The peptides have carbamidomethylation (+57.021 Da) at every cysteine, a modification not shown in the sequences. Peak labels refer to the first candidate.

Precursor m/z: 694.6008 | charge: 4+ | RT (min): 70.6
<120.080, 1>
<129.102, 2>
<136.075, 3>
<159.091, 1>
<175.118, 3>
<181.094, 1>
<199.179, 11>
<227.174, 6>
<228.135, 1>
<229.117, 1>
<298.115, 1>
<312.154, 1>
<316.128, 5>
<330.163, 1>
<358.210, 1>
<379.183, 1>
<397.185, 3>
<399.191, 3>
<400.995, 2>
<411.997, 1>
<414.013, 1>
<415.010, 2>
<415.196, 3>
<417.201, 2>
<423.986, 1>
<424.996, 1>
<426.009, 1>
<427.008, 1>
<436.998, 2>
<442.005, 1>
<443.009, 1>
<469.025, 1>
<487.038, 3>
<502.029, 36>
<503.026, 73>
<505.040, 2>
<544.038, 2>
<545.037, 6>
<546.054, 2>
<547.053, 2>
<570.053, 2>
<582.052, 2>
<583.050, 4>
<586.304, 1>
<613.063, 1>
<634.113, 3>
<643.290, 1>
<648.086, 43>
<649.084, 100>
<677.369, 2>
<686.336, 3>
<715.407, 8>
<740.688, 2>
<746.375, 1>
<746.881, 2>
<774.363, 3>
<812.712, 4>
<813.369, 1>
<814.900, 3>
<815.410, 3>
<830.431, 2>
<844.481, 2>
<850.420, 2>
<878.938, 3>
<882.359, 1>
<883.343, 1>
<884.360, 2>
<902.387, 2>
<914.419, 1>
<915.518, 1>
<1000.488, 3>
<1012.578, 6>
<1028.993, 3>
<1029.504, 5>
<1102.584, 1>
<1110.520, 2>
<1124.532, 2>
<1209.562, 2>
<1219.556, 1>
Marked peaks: imm F at 120.080, imm Y at 136.075, imm W at 159.091, y1 at 175.118, a2 at 199.179, b2 at 227.174, y6^2 at 358.210, y18^3 at 586.304, y21^3 at 686.336, y6 at 715.407, y22^3 at 740.688, y15^2 at 746.375, y15^2 13C at 746.881, y23^3 at 774.363, y24^3 at 812.712, y16^2 at 814.900, y7 at 830.431, y17^2 at 850.420, y18^2 at 878.938, y20^2 at 1000.488, y21^2 at 1028.993, y21^2 13C at 1029.504, y10 at 1102.584, y22^2 at 1110.520, y24-H2O^2 at 1209.562
Proposed peptides:
* IIIDTYGGWGAHGGGAFSGKDPTKVDR (99%)
Share of listed intensity explained: 18%; Cleavages seen: 14 of 26; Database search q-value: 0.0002; Order not shown by the fragments: G8-W9, G13-F17, S18-K20, P22-D26

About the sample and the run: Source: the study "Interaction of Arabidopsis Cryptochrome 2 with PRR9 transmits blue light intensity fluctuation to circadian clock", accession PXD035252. Sample species: Arabidopsis thaliana. The sample: genotype: PRR9:PRR9-GFP transgenic; material: seedlings; treatment: blue light 40 µmol m-2 s-1; time: 5 h blue light from ZT0 (ZT5); medium: MS medium with 3% sucrose; extract: GFP-Trap immunoprecipitation of PRR9-GFP, on-bead trypsin digest. Digested with trypsin. Mass spectrometer: Orbitrap Fusion Lumos. Fragmentation method: HCD.